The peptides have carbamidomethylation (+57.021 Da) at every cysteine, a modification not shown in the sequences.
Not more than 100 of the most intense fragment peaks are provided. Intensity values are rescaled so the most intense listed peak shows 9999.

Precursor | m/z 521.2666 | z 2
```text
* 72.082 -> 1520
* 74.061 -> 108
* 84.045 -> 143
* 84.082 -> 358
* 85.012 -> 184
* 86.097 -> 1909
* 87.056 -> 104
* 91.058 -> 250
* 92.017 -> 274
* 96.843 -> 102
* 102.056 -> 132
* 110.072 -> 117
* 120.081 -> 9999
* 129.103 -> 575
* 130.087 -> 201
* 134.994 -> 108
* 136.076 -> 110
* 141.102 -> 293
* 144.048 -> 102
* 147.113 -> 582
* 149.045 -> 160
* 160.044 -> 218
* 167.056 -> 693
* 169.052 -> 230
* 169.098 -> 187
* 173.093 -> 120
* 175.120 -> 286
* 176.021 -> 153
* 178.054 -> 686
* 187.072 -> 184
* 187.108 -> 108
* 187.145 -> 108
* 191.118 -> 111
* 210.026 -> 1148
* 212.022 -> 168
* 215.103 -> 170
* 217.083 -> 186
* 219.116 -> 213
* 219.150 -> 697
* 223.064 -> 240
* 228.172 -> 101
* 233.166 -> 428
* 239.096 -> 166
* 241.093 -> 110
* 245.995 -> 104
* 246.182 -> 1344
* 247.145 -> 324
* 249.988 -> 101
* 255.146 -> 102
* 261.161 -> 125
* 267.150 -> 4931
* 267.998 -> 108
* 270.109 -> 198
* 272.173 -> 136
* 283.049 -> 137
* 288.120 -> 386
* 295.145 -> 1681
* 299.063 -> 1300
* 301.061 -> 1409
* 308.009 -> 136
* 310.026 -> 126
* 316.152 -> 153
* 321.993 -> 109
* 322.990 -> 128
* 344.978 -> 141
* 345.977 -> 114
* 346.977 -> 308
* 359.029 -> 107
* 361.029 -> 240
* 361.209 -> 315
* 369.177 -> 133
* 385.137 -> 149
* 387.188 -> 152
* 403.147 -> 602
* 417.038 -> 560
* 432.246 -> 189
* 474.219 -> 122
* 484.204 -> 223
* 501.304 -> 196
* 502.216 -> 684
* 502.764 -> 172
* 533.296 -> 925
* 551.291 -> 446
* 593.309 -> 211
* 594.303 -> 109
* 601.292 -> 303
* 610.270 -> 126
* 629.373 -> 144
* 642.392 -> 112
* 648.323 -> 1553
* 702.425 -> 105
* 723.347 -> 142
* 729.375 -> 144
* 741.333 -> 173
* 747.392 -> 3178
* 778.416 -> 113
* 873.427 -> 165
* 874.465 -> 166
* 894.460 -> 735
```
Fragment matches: 147.11 -> y1; 246.18 -> y2; 361.21 -> y3; 432.25 -> y4; 533.30 -> y5; 267.15 -> y5^2; 648.32 -> y6; 747.39 -> y7; 894.46 -> y8; 295.15 -> b2; 129.10 -> y1-18; 130.09 -> y1-17; 228.17 -> y2-18; 316.15 -> y6-17^2; 729.38 -> y7-18; 173.09 -> internal-TA; 187.07 -> internal-AD; 187.11 -> internal-VD-28; 215.10 -> internal-VD; 217.08 -> internal-DT; 219.15 -> internal-FV-28; 247.15 -> internal-FV; 270.11 -> internal-DTA-18; 288.12 -> internal-DTA; 387.19 -> internal-VDTA; 403.15 -> internal-DTAD; 72.08 -> imm. V; 74.06 -> imm. T; 84.08 -> imm. K-17; 120.08 -> imm. F
Proposed peptide: FFVDTADVK - almost certain
Modifications: none | Calculated mass: 1040.5179 Da | Precursor mass error: +0.8 ppm | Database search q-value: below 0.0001

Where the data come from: Enzyme: trypsin. Data were collected on Q Exactive.